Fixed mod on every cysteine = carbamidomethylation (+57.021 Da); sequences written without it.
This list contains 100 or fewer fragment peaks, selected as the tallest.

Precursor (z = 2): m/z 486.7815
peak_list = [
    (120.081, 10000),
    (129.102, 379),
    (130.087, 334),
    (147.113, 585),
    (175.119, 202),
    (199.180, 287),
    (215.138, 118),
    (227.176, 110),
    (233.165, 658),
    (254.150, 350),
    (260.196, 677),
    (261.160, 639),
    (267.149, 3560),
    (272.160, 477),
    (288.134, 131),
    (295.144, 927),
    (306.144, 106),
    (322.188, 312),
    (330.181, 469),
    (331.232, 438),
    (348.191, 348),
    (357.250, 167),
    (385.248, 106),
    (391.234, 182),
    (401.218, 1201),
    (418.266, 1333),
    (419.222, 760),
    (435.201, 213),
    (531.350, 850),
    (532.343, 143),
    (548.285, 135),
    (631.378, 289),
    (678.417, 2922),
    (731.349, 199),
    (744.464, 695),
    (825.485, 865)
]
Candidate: FFFISAIK (prob. 99%)
Modified residues: none
Formula: C51H73N9O10
Calculated mass: 971.5480 Da
Error: +0.4 ppm
Explained intensity: 83%
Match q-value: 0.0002
Protein: Uncharacterized protein LOC408421 (408421, A0A7M7RBU2)
Measured neutral mass: 971.548 Da
Ions assigned:
147.113	y1
260.196	y2
331.232	y3
418.266	y4
531.350	y5
678.417	y6
825.485	y7
295.144	b2
129.102	y1-H2O
130.087	y1-NH3
267.149	a2
233.165	int FI-CO
254.150	int ISA-H2O
261.160	int FI
272.160	int ISA
330.181	int FIS-H2O
348.191	int FIS
120.081	imm F

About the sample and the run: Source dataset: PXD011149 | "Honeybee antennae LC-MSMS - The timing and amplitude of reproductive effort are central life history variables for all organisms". Sample organism: Apis mellifera. enzyme=trypsin. Measured on Q Exactive.